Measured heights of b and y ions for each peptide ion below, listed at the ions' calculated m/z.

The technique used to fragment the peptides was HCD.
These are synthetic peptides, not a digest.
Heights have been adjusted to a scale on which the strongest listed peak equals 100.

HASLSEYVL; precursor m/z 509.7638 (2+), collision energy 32
132.102 25 y1
209.103 18 b2
231.170 18 y2
296.135 7 b3
409.219 12 b4
496.251 9 b5
625.294 100 b6
788.357 83 b7
887.426 10 b8

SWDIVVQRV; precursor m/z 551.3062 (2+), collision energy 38
118.086 3 y1
274.119 48 b2
274.187 7 y2
389.146 55 b3
402.246 27 y3
501.314 64 y4
502.230 3 b4
600.383 69 y5
713.467 49 y6
828.494 100 y7

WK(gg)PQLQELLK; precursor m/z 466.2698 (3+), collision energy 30
147.113 60 y1
215.116 3 b2^2+
260.197 41 y2
263.642 11 b3^2+
327.672 8 b4^2+
373.281 29 y3
384.214 14 b5^2+
429.224 68 b2
484.792 64 y8^2+
502.324 87 y4
605.861 12 y9^2+
630.382 100 y5
654.336 69 b4
743.466 73 y6
767.420 16 b5
871.525 11 y7
968.578 22 y8

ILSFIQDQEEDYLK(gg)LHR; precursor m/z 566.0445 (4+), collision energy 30
175.119 39 y1
227.175 62 b2
312.178 43 y2
314.207 18 b3
334.204 8 y4^2+
390.746 10 y5^2+
425.262 56 y3
461.276 58 b4
472.277 25 y6^2+
529.791 30 y7^2+
574.360 24 b5
594.312 60 y8^2+
658.833 81 y9^2+
667.400 55 y4
722.863 20 y10^2+
780.376 100 y11^2+
817.445 9 b7
844.405 58 y12^2+
900.947 36 y13^2+
943.547 27 y6
1058.574 10 y7
1187.617 10 y8

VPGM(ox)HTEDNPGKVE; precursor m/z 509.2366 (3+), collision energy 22
265.153 33 y5^2+
384.671 11 b7^2+
442.184 22 b8^2+
499.206 56 b9^2+
529.298 56 y5
640.290 22 b12^2+
665.291 44 y12^2+
713.817 100 y13^2+

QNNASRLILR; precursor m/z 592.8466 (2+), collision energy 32
175.119 100 y1
243.109 10 b2
288.203 14 y2
401.287 11 y3
414.774 8 y7^2+
428.189 3 b4
449.249 3 b8^2+
471.796 8 y8^2+
514.371 17 y4
528.817 11 y9^2+
671.322 5 b6
784.406 7 b7
897.490 23 b8
1010.574 47 b9

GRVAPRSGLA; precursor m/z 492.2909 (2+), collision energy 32
203.139 7 y2
214.130 33 b2
241.148 3 b5^2+
313.198 6 b3
319.198 28 b6^2+
362.714 7 b7^2+
384.235 26 b4
391.225 14 b8^2+
447.767 19 b9^2+
463.780 6 y9^2+
503.294 3 y5
600.346 84 y6
671.383 86 y7
770.452 100 y8
781.443 6 b8

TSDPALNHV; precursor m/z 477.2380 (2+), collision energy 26
189.087 28 b2
255.145 7 y2
304.114 23 b3
325.685 50 y6^2+
369.188 10 y3
383.198 19 y7^2+
472.204 1 b5
482.272 10 y4
553.309 13 y5
650.362 100 y6
765.389 39 y7
852.421 10 y8